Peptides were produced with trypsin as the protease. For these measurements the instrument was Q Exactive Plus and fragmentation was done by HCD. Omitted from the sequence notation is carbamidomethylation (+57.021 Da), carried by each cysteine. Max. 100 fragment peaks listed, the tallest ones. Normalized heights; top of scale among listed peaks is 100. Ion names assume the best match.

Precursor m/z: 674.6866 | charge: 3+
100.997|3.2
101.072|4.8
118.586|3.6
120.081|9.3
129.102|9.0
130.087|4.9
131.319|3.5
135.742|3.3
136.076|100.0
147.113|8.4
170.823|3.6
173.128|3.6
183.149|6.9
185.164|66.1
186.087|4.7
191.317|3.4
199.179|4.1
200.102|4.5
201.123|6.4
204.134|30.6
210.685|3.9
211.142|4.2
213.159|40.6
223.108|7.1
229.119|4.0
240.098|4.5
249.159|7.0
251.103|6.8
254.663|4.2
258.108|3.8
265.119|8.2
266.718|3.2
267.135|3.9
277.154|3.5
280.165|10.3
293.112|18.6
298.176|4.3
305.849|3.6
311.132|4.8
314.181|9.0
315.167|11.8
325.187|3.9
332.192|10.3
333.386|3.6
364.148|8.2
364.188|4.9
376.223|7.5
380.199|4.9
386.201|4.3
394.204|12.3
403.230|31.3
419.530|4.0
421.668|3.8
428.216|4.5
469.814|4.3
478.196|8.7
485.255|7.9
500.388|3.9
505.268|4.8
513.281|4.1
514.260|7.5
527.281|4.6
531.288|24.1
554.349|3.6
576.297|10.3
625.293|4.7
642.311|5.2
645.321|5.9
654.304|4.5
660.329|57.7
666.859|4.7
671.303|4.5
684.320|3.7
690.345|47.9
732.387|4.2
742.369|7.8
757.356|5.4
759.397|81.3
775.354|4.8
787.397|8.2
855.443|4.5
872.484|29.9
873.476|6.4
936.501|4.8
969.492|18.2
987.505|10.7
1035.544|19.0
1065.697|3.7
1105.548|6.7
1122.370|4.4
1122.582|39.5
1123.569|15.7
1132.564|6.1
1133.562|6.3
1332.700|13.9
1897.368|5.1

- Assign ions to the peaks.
  147.113 = y1, 204.134 = y2, 332.192 = y3, 403.230 = y4, 531.288 = y5, 660.329 = y6, 759.397 = y7, 380.199 = y7^2+, 872.484 = y8, 1035.544 = y9, 1122.582 = y10, 1332.700 = y12, 666.859 = y12^2+, 213.159 = b2, 376.223 = b3, 505.268 = b4, 576.297 = b5, 690.345 = b6, 787.397 = b7, 987.505 = b9, 129.102 = y1-H2O, 130.087 = y1-NH3, 314.181 = y3-H2O, 315.167 = y3-NH3, 386.201 = y4-NH3, 514.260 = y5-NH3, 742.369 = y7-NH3, 1105.548 = y10-NH3, 969.492 = b9-H2O, 1132.564 = b10-H2O, 185.164 = a2, 173.128 = internal LS-CO, 183.149 = internal PL-CO, 186.087 = internal AN, 200.102 = internal QA, 201.123 = internal LS, 211.142 = internal PL, 223.108 = internal SY-CO, 229.119 = internal VE, 240.098 = internal EQ-H2O, 249.159 = internal YL-CO, 251.103 = internal SY, 258.108 = internal EQ, 265.119 = internal YE-CO, 277.154 = internal YL, 280.165 = internal PLS-H2O, 293.112 = internal YE, 298.176 = internal PLS, 325.187 = internal NPL, 364.148 = internal YEA, 364.188 = internal LSY, 428.216 = internal VEQA, 478.196 = internal YEAN, 101.072 = Q immonium, 136.076 = Y immonium, 1133.562 = b10-H2O 13C

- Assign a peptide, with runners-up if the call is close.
  LVYEANPLSYLVEQAQGK
Conf.: 99%

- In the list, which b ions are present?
  b2, b3, b4, b5, b6, b7 and b9.